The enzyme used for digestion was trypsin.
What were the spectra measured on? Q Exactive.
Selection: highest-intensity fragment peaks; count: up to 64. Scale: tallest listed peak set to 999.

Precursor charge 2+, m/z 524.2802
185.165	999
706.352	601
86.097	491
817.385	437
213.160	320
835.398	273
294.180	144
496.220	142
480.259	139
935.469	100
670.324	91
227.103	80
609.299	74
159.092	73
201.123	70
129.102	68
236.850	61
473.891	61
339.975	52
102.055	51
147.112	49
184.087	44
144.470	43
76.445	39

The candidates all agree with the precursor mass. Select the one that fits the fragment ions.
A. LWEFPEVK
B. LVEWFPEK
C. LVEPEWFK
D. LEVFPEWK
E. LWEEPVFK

C. The b and y ion matches total 1 for A, 4 for B, 7 for C, 2 for D and 2 for E.

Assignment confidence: 0.99
Annotation: 147.112 (y1 +K) | 294.180 (y2 +F) | 480.259 (y3 +W) | 609.299 (y4 +E) | 706.352 (y5 +P) | 835.398 (y6 +E) | 213.160 (b2 +LV) | 129.102 (y1-H2O) | 817.385 (y6-H2O) | 185.165 (a2) | 227.103 (internal EP) | 86.097 (imm. L/I) | 102.055 (imm. E) | 159.092 (imm. W)